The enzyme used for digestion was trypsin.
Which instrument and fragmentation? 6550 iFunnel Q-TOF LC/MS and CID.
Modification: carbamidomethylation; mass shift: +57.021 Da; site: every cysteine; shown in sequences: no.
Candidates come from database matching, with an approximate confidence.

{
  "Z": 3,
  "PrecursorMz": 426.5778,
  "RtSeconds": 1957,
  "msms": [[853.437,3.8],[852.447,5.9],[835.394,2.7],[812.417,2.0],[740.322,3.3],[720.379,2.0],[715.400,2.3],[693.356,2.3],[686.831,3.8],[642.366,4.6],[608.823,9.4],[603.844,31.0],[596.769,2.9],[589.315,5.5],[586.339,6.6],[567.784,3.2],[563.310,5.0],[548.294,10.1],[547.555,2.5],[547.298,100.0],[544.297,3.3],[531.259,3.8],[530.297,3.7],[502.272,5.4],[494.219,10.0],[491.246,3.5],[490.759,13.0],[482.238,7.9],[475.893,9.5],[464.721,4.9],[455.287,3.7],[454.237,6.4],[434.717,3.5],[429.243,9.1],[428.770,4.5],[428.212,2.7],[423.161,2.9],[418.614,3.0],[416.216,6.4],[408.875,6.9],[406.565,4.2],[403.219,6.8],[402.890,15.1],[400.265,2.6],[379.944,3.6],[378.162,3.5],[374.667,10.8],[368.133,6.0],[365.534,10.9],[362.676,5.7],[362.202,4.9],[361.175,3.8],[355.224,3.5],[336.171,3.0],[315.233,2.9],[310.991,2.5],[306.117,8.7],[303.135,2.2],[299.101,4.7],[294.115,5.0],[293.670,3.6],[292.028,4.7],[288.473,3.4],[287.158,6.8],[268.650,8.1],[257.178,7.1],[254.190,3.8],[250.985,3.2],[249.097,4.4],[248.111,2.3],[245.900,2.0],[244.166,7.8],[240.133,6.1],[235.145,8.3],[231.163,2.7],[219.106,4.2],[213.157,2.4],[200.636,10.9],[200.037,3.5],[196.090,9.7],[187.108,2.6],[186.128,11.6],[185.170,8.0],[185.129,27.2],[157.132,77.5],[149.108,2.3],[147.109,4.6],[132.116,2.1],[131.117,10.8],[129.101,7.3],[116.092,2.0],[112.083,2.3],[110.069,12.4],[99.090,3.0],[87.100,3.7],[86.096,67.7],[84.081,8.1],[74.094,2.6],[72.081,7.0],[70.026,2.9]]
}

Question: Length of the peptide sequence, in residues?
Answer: Residue count: 10.

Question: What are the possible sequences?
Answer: ALIQHEWRPK 0.99

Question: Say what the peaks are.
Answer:
ion	m/z
immonium K-NH3	84.081
immonium L/I	86.096
immonium L/I iso1	87.100
immonium H	110.069
y1-H2O	129.101
a2	157.132
b2	185.129
y3++	200.636
y2	244.166
y3	400.265
y7-NH3++	482.238
y7++	490.759
y8++	547.298
y4	586.339
y9++	603.844
y5	715.400
y6	852.447

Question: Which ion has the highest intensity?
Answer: m/z 547.298 is identified as y8++, representing the last 8 residues (IQHEWRPK), charge 2+.

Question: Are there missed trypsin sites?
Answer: No.